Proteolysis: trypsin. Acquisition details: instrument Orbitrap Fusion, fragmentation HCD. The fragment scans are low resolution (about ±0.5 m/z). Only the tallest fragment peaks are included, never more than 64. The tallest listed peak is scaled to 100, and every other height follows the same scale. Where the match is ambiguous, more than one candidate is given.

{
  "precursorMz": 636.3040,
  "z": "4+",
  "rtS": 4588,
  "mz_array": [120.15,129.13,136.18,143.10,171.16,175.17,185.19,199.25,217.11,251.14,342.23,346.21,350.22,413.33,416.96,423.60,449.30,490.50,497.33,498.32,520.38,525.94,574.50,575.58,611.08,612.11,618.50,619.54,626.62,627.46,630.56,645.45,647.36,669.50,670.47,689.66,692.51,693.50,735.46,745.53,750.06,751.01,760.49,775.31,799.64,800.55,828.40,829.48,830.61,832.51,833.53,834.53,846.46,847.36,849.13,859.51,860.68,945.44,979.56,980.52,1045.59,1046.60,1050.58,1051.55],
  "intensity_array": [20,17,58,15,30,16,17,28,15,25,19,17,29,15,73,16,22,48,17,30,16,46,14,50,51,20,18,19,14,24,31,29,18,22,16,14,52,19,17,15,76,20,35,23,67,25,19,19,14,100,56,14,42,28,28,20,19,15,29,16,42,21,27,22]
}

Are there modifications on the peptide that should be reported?
Modifications to report: none.

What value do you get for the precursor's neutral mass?
By the relation M = (m/z − 1.00728) × 4, M is 2541.187 Da.

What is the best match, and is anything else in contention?
TDEATEQAVVDYAVAFPTHGQHR
Est. probability: 99%

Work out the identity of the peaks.
120.15: immonium F
136.18: immonium Y
175.17: y1
217.11: b2
346.21: b3
416.96: y7²⁺
490.50: y8²⁺
497.33: y4
525.94: y9²⁺
575.58: y10²⁺
611.08: y11²⁺
647.36: b6
692.51: y12²⁺
735.46: y6
750.06: y13²⁺
775.31: b7
799.64: y14²⁺
828.40: b8-H2O
832.51: y7
833.53: y7+i
846.46: b8
847.36: b8+i
849.13: y15²⁺
945.44: b9
979.56: y8
980.52: y8+i
1050.58: y9
1051.55: y9+i

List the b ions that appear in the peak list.
b2, b3, b6, b7, b8 and b9.

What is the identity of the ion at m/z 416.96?
m/z 416.96, ion y7²⁺, the last 7 residues (PTHGQHR), charge 2+.